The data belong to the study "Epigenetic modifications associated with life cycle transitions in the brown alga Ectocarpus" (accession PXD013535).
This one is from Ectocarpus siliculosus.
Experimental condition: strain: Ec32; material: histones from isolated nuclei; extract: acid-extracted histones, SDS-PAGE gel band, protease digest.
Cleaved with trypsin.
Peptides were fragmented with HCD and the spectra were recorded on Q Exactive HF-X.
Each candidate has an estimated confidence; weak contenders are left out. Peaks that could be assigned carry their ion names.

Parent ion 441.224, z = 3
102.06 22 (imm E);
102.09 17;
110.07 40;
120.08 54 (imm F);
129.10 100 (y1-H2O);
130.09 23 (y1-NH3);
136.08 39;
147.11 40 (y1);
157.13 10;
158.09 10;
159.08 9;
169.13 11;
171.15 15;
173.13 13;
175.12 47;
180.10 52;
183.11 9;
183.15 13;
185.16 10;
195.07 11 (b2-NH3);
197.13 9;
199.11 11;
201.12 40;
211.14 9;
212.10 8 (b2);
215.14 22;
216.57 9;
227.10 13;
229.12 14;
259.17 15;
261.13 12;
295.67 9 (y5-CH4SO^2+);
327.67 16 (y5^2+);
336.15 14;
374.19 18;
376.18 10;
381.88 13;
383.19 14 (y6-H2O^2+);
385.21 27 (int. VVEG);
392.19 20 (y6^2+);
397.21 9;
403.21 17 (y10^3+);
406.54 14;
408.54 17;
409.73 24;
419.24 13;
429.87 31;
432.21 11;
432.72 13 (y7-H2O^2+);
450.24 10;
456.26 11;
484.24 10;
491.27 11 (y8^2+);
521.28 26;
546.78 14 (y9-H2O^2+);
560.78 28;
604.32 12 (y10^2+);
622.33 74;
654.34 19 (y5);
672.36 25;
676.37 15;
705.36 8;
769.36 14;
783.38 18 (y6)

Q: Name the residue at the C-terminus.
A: Lysine, symbol K.

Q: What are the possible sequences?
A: NPEVVEGM[Oxidation]FRK 0.99
Likely co-fragmented peptide: LM[Oxidation]TAFQR (2+), giving y1 175.12, b2 261.13, y3 450.24, y4 521.28, y5 622.33, y6 769.36